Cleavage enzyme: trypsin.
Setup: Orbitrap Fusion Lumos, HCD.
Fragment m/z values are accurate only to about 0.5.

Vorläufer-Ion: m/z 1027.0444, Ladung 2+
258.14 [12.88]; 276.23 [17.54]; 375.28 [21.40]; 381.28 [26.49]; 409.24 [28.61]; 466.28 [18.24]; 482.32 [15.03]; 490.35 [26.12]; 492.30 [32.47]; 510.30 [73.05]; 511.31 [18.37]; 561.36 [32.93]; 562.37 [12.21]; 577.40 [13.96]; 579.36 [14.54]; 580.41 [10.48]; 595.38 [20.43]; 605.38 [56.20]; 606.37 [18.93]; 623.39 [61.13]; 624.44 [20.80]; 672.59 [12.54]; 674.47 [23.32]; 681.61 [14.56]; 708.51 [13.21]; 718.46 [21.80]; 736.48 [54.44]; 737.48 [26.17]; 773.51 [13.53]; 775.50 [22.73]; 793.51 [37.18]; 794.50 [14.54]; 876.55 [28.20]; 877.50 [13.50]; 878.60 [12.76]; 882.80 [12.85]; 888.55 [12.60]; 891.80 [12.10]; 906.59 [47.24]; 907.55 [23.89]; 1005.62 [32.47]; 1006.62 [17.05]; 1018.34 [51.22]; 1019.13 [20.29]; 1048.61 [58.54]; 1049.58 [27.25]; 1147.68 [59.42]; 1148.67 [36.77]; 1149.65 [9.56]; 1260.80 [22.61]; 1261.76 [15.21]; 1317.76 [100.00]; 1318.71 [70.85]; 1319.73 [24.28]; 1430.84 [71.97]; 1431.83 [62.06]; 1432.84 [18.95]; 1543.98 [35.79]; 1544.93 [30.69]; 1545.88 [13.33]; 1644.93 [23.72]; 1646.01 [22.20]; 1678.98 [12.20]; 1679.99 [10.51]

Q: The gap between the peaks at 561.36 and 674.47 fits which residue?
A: Between the peaks lies a gap of 113.11, matching leucine or isoleucine (L/I), for which the residue mass is 113.08.

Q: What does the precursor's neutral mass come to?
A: Computed: 2052.074 Da. Method: (m/z − 1.00728) × 2.

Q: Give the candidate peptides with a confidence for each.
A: GVDHTILGIVGDTTLADVEK, 0.99

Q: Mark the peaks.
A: 276.23 y2 +EK, 375.28 y3 +V, 490.35 y4 +D, 561.36 y5 +A, 674.47 y6 +L, 876.55 y8 +TT, 1048.61 y10 +GD, 1147.68 y11 +V, 1260.80 y12 +I, 1317.76 y13 +G, 1430.84 y14 +L, 1543.98 y15 +I, 1644.93 y16 +T, 891.80 y17++ +H, 409.24 b4, 510.30 b5 +T, 623.39 b6 +I, 736.48 b7 +L, 793.51 b8 +G, 906.59 b9 +I, 1005.62 b10 +V, 1678.98 b17, 258.14 y2-H2O, 492.30 b5-H2O, 605.38 b6-H2O, 718.46 b7-H2O, 888.55 b9-H2O, 381.28 a4, 482.32 a5, 595.38 a6, 708.51 a7, 775.50 y7 or b8-H2O, 1018.34 prec-H2O++, 511.31 b5 isotope, 562.37 y5 isotope, 606.37 b6-H2O isotope, 624.44 b6 isotope, 737.48 b7 isotope, 794.50 b8 isotope, 877.50 y8 isotope, 907.55 b9 isotope, 1006.62 b10 isotope, 1049.58 y10 isotope, 1148.67 y11 isotope, 1261.76 y12 isotope, 1318.71 y13 isotope, 1431.83 y14 isotope, 1544.93 y15 isotope, 1646.01 y16 isotope, 1679.99 b17 isotope

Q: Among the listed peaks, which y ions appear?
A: y2, y3, y4, y5, y6, y8, y10, y11, y12, y13, y14, y15, y16 and y17.

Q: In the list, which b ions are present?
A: b4, b5, b6, b7, b8, b9, b10 and b17.